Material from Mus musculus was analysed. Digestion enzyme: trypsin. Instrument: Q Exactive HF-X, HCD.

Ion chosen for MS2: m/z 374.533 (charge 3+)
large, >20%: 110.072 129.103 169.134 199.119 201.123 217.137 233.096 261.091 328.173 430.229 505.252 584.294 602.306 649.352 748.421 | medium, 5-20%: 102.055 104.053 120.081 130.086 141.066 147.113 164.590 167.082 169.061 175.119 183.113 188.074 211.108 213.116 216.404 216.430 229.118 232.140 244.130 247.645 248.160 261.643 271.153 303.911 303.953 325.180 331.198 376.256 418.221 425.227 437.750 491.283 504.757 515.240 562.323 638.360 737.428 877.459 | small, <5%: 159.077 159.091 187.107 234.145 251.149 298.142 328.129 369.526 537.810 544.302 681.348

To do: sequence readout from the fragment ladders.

For the precursor at m/z 374.533 in charge state 3+, the neutral mass is 1120.577 Da.

y ions, from the C-terminus, starting at water plus a proton (19.018):
y1 147.113: +128.095 = K
y2 248.160: +101.047 = T
y3 376.256: +128.096 = K
y4 491.283: +115.027 = D
y5 562.323: +71.040 = A
y6 649.352: +87.029 = S
y7 748.421: +99.069 = V
y8 877.459: +129.038 = E
MH+ minus the last y ion: 244.13 = a gap that may be F + P, or L/I + M (this step gives no order)

That gives <244.13>EVSADKTK; these steps do not settle the rest.

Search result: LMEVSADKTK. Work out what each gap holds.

LM weighs 244.125, for the gap of 244.13.
The peptide's calculated mass is 1120.580 Da.

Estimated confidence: confident, 99%
Marked peaks: Imm-E (102.055), Imm-M (104.053), y1-18 (129.103), y1-17 (130.086), y1 (147.113), a2 (217.137), y2 (248.160), y6^2+ (325.180), y3 (376.256), y8-18^2+ (430.229), y4 (491.283), y9^2+ (504.757), y5 (562.323), y6 (649.352), y7 (748.421), y8 (877.459)
Probable second peptide in the scan: NRGPPPSWGR, 3+, precursor 375.20. Ions: y1 (175.119), y2 (232.140), b2 (271.153), b3 (328.173), y3 (418.221), b4 (425.227), y4 (505.252), y5 (602.306)